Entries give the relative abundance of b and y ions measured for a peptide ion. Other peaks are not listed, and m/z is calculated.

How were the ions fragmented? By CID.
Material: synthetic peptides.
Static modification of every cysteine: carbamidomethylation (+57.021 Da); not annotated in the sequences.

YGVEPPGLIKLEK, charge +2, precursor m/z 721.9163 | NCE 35
221.092  418 b2,
276.155  93 y2,
320.160  646 b3,
372.255  44 y6++,
389.239  140 y3,
400.766  14 y7++,
449.203  1812 b4,
449.292  1812 y8++,
497.818  1877 y9++,
517.334  276 y4,
546.256  145 b5,
562.340  392 y10++,
584.342  244 b11++,
611.874  448 y11++,
630.419  242 y5,
640.385  506 y12++,
643.309  147 b6,
648.864  128 b12++,
700.330  15 b7,
743.503  109 y6,
800.524  176 y7,
813.414  203 b8,
897.577  876 y8,
926.498  298 b9,
994.630  10000 y9,
1054.593  128 b10,
1123.672  730 y10,
1167.677  173 b11,
1222.741  21 y11,
1279.762  17 y12,
1296.720  334 b12

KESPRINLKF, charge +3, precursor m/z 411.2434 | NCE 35
147.594  11 y2++,
166.086  6465 y1,
173.092  7 b3++,
258.145  233 b2,
261.158  26 y4++,
294.181  435 y2,
299.669  182 b5++,
317.700  46 y5++,
345.177  949 b3,
395.750  922 y6++,
407.265  37 y3,
442.230  3 b4,
444.277  919 y7++,
469.775  2450 b8++,
487.793  8945 y8++,
521.308  86 y4,
533.822  8716 b9++,
552.314  10000 y9++,
598.331  51 b5,
634.392  183 y5,
711.415  25 b6,
790.493  7 y6,
825.458  83 b7,
887.546  44 y7,
938.542  1290 b8

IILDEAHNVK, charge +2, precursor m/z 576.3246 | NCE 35
227.175  1973 b2,
246.181  182 y2,
284.664  8 y5++,
340.259  453 b3,
349.185  151 y6++,
360.224  981 y3,
396.716  6 b7++,
406.698  277 y7++,
455.286  472 b4,
463.241  8232 y8++,
497.283  1252 y4,
503.272  40 b9++,
519.783  2876 y9++,
568.320  1467 y5,
584.329  65 b5,
655.366  263 b6,
697.363  1686 y6,
792.425  859 b7,
812.390  4263 y7,
906.468  461 b8,
925.474  10000 y8,
1005.536  1176 b9,
1038.558  181 y9

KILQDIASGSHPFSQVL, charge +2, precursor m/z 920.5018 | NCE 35
355.270  156 b3,
359.229  58 y3,
435.258  41 b8++,
446.261  141 y4,
457.740  94 y8++,
483.329  132 b4,
486.251  107 y9++,
507.285  178 b10++,
565.285  62 y11++,
575.814  107 b11++,
593.329  198 y5,
598.356  740 b5,
624.341  129 b12++,
679.341  73 y13++,
690.382  2334 y6,
697.875  568 b13++,
711.440  1105 b6,
741.391  679 b14++,
743.370  201 y14++,
782.477  1132 b7,
799.912  389 y15++,
805.420  2876 b15++,
854.954  10000 b16++,
869.509  707 b8,
914.473  8 y8,
926.531  87 b9,
971.495  780 y9,
1013.563  1936 b10,
1058.526  1317 y10,
1129.564  1398 y11,
1150.621  3325 b11,
1242.648  790 y12,
1247.674  63 b12,
1357.675  513 y13,
1394.743  303 b13,
1481.775  135 b14,
1485.733  254 y14,
1598.817  332 y15,
1609.833  6 b15,
1711.901  92 y16

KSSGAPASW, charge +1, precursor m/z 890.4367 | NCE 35
292.129  1433 y2,
303.166  599 b3,
360.188  186 b4,
363.166  51 y3,
431.225  6016 b5,
460.219  10000 y4,
528.278  540 b6,
531.256  1064 y5,
588.278  453 y6,
599.315  3711 b7,
675.310  1168 y7,
686.347  5532 b8,
762.342  2369 y8

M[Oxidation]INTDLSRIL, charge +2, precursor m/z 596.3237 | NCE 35
245.186  731 y2,
261.127  1321 b2,
301.205  28 y5++,
375.170  751 b3,
401.287  1255 y3,
409.243  38 y7++,
466.264  814 y8++,
474.234  10000 b8++,
476.217  657 b4,
488.319  2520 y4,
530.776  7441 b9++,
591.244  1 b5,
601.403  1056 y5,
704.328  805 b6,
716.430  1306 y6,
791.360  384 b7,
817.478  1665 y7,
931.521  3782 y8,
947.461  2849 b8,
1044.605  104 y9,
1060.546  305 b9

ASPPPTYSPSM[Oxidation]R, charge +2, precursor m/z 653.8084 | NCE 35
256.129  7 b3,
322.154  1 y2,
353.182  22 b4,
409.186  9 y3,
429.195  1 y7++,
450.235  2 b5,
477.721  52 y8++,
506.239  56 y4,
526.247  102 y9++,
551.282  9 b6,
574.774  10000 y10++,
593.271  152 y5,
618.290  55 y11++,
714.346  88 b7,
756.334  22 y6,
801.378  35 b8,
857.382  6 y7,
954.435  62 y8,
985.463  2 b10,
1051.488  142 y9,
1132.498  2 b11,
1148.541  19 y10

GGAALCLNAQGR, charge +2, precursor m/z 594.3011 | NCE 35
175.119  168 y1,
186.087  410 b3,
232.140  2634 y2,
257.124  1542 b4,
360.199  2411 y3,
370.208  2925 b5,
409.701  1249 y7++,
431.236  2927 y4,
466.243  1025 y8++,
501.761  2515 y9++,
530.239  2883 b6,
537.280  2161 y10++,
545.279  5259 y5,
643.323  2472 b7,
658.363  4243 y6,
757.366  906 b8,
818.394  10000 y7,
828.403  1208 b9,
931.478  2849 y8,
956.462  2083 b10,
1002.515  482 y9,
1013.483  415 b11,
1130.573  8 y11

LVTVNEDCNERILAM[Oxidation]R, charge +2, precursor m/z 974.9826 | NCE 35
314.207  234 b3,
322.154  84 y2,
393.191  411 y3,
413.276  181 b4,
506.276  886 y4,
509.777  279 y8++,
527.319  251 b5,
589.792  10000 y9++,
619.360  789 y5,
647.306  2791 y10++,
656.361  397 b6,
665.806  478 b11++,
711.827  1654 y11++,
722.348  126 b12++,
768.848  277 y12++,
771.388  2478 b7,
775.461  1624 y6,
778.891  95 b13++,
818.383  681 y13++,
904.503  558 y7,
931.419  1362 b8,
1018.546  281 y8,
1045.462  164 b9,
1174.505  772 b10,
1178.577  3186 y9,
1293.604  358 y10,
1330.606  1107 b11,
1422.646  48 y11,
1443.690  728 b12,
1536.689  57 y12,
1556.774  1444 b13,
1627.811  474 b14,
1736.805  91 y14,
1774.846  955 b15

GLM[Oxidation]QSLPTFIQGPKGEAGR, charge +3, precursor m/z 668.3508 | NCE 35
216.614  8 y4++,
245.124  29 y5++,
303.178  168 y3,
309.172  10 y6++,
318.148  853 b3,
386.209  253 y8++,
432.220  87 y4,
446.207  525 b4,
450.238  258 y9++,
489.242  141 y5,
506.780  329 y10++,
533.239  1382 b5,
580.315  451 y11++,
617.337  171 y6,
646.323  3513 b6,
679.365  10000 y13++,
714.389  185 y7,
735.907  7247 y14++,
743.376  91 b7,
771.411  634 y8,
779.423  5985 y15++,
786.416  153 b15++,
843.452  6817 y16++,
844.423  1551 b8,
886.456  224 b17++,
899.469  218 y9,
973.512  53 y18++,
991.492  81 b9,
1012.553  64 y10,
1104.576  100 b10,
1159.622  27 y11,
1232.634  45 b11,
1357.722  6 y13

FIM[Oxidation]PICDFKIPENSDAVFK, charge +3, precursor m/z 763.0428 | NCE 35
261.160  326 b2,
290.160  30 y5++,
294.181  41 y2,
393.250  25 y3,
408.195  1617 b3,
455.219  10 y8++,
464.287  232 y4,
503.746  1141 y9++,
505.248  58 b4,
560.288  228 y10++,
579.314  28 y5,
584.780  54 b9++,
618.332  144 b5,
624.335  124 y11++,
641.322  560 b10++,
666.346  64 y6,
689.849  55 b11++,
697.869  678 y12++,
754.370  174 b12++,
778.363  89 b6,
780.389  221 y7,
811.391  29 b13++,
835.398  456 y14++,
854.907  30 b14++,
891.940  73 y15++,
893.390  291 b7,
909.431  78 y8,
912.421  91 b15++,
940.467  10000 y16++,
947.939  8 b16++,
1006.484  1801 y9,
1013.984  3740 y17++,
1040.458  181 b8,
1119.568  128 y10,
1168.553  100 b9,
1247.663  6 y11,
1281.637  240 b10,
1378.690  7 b11,
1394.731  37 y12

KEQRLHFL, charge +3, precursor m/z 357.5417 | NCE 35
129.576  877 b2++,
132.102  1555 y1,
208.618  5 y3++,
258.145  392 b2,
265.160  73 y4++,
271.656  101 b4++,
279.170  5229 y2,
328.198  114 b5++,
343.211  430 y5++,
386.203  15 b3,
396.727  8398 b6++,
407.240  5376 y6++,
416.229  221 y3,
471.761  10000 y7++,
529.313  108 y4,
542.305  36 b4,
655.389  46 b5,
685.414  20 y5,
792.448  7 b6,
813.473  3 y6

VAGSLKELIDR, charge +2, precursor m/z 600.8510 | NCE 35
171.113  108 b2,
175.119  931 y1,
228.134  187 b3,
290.146  647 y2,
315.166  408 b4,
323.182  10 y5++,
343.198  18 b7++,
387.229  287 y6++,
403.230  1124 y3,
428.250  745 b5,
456.282  11 b9++,
487.287  993 y8++,
515.798  10000 y9++,
516.314  10000 y4,
551.317  6499 y10++,
556.345  619 b6,
645.357  4878 y5,
685.388  900 b7,
773.452  5405 y6,
798.472  802 b8,
886.536  1708 y7,
911.556  586 b9,
973.568  332 y8,
1026.583  2644 b10,
1030.589  2092 y9,
1101.626  159 y10